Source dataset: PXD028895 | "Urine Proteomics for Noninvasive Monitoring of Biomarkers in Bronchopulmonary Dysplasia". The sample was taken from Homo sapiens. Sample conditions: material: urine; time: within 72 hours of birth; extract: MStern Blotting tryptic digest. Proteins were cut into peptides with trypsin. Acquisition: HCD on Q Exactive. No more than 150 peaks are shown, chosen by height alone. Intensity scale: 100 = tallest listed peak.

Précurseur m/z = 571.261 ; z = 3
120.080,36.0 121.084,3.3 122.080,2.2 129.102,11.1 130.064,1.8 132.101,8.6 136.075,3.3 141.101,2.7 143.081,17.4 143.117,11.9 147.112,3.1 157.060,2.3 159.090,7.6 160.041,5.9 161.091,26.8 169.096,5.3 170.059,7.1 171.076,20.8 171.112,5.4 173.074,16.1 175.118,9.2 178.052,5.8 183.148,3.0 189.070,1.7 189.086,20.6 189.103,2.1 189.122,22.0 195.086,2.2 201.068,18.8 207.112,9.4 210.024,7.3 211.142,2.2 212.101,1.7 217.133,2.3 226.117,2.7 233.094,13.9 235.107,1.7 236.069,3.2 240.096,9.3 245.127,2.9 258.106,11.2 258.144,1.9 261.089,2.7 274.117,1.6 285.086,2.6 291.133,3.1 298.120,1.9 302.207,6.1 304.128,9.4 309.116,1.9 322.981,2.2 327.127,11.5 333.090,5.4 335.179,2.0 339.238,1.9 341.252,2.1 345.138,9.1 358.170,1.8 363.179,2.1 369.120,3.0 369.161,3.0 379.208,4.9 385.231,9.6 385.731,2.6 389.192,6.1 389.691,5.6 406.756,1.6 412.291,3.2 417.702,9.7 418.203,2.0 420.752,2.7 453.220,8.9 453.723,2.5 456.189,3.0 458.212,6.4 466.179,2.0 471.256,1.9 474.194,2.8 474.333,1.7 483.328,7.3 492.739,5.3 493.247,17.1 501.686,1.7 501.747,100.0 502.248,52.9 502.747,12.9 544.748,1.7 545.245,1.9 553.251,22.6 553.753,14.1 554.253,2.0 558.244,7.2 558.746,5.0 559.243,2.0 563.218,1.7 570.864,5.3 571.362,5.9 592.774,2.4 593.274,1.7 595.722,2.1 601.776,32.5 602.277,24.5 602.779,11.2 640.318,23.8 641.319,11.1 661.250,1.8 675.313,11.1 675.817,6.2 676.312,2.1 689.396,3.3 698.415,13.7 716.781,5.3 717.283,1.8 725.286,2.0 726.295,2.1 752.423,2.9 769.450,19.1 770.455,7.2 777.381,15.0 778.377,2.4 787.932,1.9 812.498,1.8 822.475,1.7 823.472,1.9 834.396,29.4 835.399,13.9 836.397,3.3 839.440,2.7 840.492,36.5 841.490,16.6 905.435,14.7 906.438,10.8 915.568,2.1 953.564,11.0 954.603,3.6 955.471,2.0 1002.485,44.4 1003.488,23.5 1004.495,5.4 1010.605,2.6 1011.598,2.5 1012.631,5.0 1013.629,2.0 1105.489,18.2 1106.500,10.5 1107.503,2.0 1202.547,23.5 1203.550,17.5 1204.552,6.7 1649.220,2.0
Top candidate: STSSFPCPAGHFNGFR
Probability: 99%
Molecular formula: C76H106N22O22S; Calculated monoisotopic mass: 1710.7573 Da; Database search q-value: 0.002; Source protein: Galectin-3-binding protein (LGALS3BP, Q08380); Protein's organism: Homo sapiens
Peak annotations: y9^2 at 501.747 | y9^2 13C at 502.248 | y9 at 1002.485 | immonium F at 120.080 | y11^2 at 601.776 | y7 at 834.396 | a2 at 161.091 | y11^2 13C at 602.277 | y5 at 640.318 | y11 at 1202.547 | y9 13C at 1003.488 | y10^2 at 553.251 | b2-H2O at 171.076 | b2 at 189.086 | int(PC) at 201.068 | y10 at 1105.489 | y11 13C at 1203.550 | y4 at 493.247 | int(PC-CO) at 173.074 | y6 at 777.381 | y8 at 905.435 | y10^2 13C at 553.753 | y7 13C at 835.399 | y9^2 13C2 at 502.747 | b3-H2O at 258.106 | y11^2 13C2 at 602.779 | y12^2 at 675.313 | y5 13C at 641.319 | y8 13C at 906.438 | y10 13C at 1106.500 | y7^2 at 417.702 | int(SF-CO) at 207.112 | y1 at 175.118 | b4-H2O at 345.138 | y8^2 at 453.220 | y11 13C2 at 1204.552 | y12^2 13C at 675.817 | y6^2 at 389.192 | y6^2 13C at 389.691 | y9 13C2 at 1004.495 | int(PA) at 169.096 | y3 at 379.208 | immonium F 13C at 121.084 | y7 13C2 at 836.397 | int(PCPA) at 369.161 | int(FP) at 245.127 | int(PA-CO) at 141.101 | int(PAG) at 226.117 | y8^2 13C at 453.723 | y6 13C at 778.377 | int(FP-CO) at 217.133 | int(GH) at 195.086 | int(PAGH) at 363.179 | y12^2 13C2 at 676.312 | y10 13C2 at 1107.503 | y10^2 13C2 at 554.253 | y7^2 13C at 418.203 | int(PCP) at 298.120 | int(SF) at 235.107